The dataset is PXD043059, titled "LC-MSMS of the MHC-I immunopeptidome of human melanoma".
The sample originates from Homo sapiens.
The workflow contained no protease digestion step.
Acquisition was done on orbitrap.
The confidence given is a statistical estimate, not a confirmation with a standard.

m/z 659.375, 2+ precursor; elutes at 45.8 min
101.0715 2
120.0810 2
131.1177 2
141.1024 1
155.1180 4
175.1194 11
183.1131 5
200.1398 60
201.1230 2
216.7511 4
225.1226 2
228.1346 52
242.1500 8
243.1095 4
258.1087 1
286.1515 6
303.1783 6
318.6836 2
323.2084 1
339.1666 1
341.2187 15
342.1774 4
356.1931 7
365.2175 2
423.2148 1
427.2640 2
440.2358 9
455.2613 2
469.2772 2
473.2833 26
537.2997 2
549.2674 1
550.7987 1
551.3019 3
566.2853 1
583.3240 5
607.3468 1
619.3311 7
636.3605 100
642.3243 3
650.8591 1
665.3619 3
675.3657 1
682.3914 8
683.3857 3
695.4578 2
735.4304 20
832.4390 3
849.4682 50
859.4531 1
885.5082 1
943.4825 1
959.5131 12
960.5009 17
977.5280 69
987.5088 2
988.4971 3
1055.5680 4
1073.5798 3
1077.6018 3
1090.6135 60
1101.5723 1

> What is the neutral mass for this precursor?
Taking the proton mass 1.00728 off the m/z and then multiplying by 2 gives 1316.735 Da.

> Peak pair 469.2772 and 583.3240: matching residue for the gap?
Observed difference: 114.0468. Matching residue: asparagine (N). Residue mass: 114.0429.

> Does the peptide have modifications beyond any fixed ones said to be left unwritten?
Negative.

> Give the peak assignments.
175.1194 = y1, 303.1783 = y2, 440.2358 = y3, 636.3605 = y5, 318.6836 = y5(2+), 735.4304 = y6, 849.4682 = y7, 977.5280 = y8, 1090.6135 = y9, 228.1346 = b2, 341.2187 = b3, 469.2772 = b4, 583.3240 = b5, 682.3914 = b6, 286.1515 = y2-17, 423.2148 = y3-17, 619.3311 = y5-17, 832.4390 = y7-17, 960.5009 = y8-17, 1073.5798 = y9-17, 537.2997 = y9-17(2+), 323.2084 = b3-18, 665.3619 = b6-17, 200.1398 = a2, 650.8591 = p-17(2+), 242.1500 = int. IQ, 243.1095 = int. QN, 342.1774 = int. QNV, 356.1931 = int. IQN, 455.2613 = int. IQNV, 101.0715 = imm. Q

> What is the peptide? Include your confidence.
NIIQNVPVHQR - confident

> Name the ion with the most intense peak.
What appears at m/z 636.3605 is y5, namely the last 5 residues (PVHQR), charge 1+.

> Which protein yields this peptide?
Protein furry homolog-like (FRYL, O94915), residues 1050 to 1060.

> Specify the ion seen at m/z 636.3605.
The peak at m/z 636.3605 is the ion y5, which here means the last 5 residues (PVHQR), charge 1+.

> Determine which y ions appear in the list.
y1, y2, y3, y5, y6, y7, y8 and y9.